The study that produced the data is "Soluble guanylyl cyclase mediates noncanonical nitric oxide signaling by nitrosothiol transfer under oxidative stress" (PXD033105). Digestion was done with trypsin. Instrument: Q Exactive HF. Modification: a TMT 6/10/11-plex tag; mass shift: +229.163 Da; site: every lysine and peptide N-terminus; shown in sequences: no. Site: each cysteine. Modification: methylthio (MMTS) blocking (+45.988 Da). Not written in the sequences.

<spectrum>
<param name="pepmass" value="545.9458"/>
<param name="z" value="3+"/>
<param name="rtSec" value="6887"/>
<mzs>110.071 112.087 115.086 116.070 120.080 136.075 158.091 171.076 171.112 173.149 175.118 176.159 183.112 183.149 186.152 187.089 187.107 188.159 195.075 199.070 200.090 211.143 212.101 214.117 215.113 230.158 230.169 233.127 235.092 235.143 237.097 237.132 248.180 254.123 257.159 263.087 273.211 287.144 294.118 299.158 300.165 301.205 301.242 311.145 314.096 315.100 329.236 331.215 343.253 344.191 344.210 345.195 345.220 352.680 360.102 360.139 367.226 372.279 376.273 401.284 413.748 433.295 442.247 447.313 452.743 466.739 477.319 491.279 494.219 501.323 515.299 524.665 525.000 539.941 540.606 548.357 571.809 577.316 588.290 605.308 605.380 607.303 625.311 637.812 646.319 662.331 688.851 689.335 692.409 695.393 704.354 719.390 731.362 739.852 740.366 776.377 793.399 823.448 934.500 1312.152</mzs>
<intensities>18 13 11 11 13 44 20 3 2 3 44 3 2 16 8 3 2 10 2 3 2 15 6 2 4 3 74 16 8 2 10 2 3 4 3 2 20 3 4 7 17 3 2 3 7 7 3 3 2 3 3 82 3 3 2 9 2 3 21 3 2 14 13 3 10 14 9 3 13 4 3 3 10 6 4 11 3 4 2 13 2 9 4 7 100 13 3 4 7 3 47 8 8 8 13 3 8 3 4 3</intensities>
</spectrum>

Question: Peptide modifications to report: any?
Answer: None.

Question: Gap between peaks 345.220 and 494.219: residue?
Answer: Delta = 148.999; match: cysteine (C) with methylthio (MMTS) blocking (residue mass 148.997).

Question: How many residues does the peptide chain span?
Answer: 12 amino acid residues.

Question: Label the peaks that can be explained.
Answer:
  175.12 y1
  345.22 y3
  494.22 y4
  607.30 y5
  704.35 y6
  352.68 y6(2+)
  345.20 b1
  442.25 b2
  605.31 b3
  662.33 b4
  776.38 b5
  466.74 b6(2+)
  571.81 b8(2+)
  731.36 b11(2+)
  158.09 y1-17
  215.11 y2-17
  637.81 y11-17(2+)
  577.32 a3
  539.94 prec-18(3+)
  171.11 int. IG
  183.15 int. PL-28
  211.14 int. PL
  235.09 int. LC-28
  263.09 int. LC
  360.14 int. PLC
  588.29 int. PYGNR
  112.09 immonium R-17
  136.08 immonium Y
  230.17 cleaved tag

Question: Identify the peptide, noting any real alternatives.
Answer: {"DPYGNRPLCIGR": "99%"}

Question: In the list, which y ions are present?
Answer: y1, y3, y4, y5 and y6.